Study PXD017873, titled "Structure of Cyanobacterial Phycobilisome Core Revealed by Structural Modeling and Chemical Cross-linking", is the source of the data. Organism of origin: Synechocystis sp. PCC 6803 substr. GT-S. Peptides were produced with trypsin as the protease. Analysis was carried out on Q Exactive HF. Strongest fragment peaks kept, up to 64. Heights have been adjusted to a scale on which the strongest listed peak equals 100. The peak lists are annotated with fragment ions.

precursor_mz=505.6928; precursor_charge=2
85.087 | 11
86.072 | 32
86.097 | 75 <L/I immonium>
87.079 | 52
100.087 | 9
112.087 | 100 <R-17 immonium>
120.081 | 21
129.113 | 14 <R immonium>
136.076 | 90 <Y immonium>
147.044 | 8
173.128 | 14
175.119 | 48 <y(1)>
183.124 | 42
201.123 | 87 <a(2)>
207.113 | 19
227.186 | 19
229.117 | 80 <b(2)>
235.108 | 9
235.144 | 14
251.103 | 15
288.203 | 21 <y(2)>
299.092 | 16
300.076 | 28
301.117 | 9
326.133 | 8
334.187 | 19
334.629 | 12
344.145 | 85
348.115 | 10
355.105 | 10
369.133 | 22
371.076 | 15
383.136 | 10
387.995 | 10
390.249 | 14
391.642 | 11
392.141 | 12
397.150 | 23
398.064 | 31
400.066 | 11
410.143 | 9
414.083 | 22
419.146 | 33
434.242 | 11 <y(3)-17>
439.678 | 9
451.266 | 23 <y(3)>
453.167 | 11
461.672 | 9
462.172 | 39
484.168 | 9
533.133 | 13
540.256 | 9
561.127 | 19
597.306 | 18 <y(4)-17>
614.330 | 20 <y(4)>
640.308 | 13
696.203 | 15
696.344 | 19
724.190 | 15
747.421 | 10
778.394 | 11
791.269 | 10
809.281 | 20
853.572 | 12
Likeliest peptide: DLDYYLR with an iron(III) ion in place of three protons (+52.911 Da); the site is not settled
ID confidence: probable, 90%
Organism: Synechocystis sp.